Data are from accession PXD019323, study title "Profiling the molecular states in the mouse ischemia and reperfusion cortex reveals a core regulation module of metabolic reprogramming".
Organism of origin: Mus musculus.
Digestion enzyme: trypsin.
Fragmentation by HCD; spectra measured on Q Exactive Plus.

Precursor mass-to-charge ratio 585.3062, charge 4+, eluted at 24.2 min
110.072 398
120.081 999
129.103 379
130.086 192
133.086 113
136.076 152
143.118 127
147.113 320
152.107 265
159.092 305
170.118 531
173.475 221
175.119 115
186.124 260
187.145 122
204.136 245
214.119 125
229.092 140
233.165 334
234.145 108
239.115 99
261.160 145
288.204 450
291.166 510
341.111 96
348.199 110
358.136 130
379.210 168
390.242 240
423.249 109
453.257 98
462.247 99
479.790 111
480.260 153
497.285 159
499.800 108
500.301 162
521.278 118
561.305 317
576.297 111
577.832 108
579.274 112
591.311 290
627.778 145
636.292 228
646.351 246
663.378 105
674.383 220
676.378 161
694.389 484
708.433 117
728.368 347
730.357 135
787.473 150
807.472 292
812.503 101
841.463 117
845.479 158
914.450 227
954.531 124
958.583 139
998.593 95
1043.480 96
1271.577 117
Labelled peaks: 147.113: y1 +K; 204.136: y2 +G; 291.166: y3 +S; 591.311: y6 +NSV; 728.368: y7 +H; 914.450: y8 +W; 1043.480: y9 +E; 579.274: y10^2 +N; 1271.577: y11 +N; 636.292: y11^2; 379.210: b3 +IQH; 480.260: b4 +T; 694.389: b5 +K(hib); 807.472: b6 +I; 954.531: b7 +F; 129.103: y1-H2O; 130.086: y1-NH3; 186.124: y2-H2O; 627.778: y11-NH3^2; 462.247: b4-H2O; 676.378: b5-H2O; 229.092: internal NN; 233.165: internal IF-CO; 239.115: internal HT; 261.160: internal IF; 358.136: internal NNE; 110.072: imm. H; 120.081: imm. F; 159.092: imm. W
Best candidate: IQHTK(hib)IFINNEWHNSVSGK
P(correct): 90%
Modifications: hydroxyisobutyrylation on K5 | Elemental formula: C105H160N30O31 | Monoisotopic mass: 2337.1866 Da | Share of listed intensity explained: 57% | Protein match: Aldehyde dehydrogenase 1A1 (Aldh1a1, P24549) | Precursor neutral mass: 2337.196 Da | Residues whose order the peaks leave open: I1-H3, N14-V16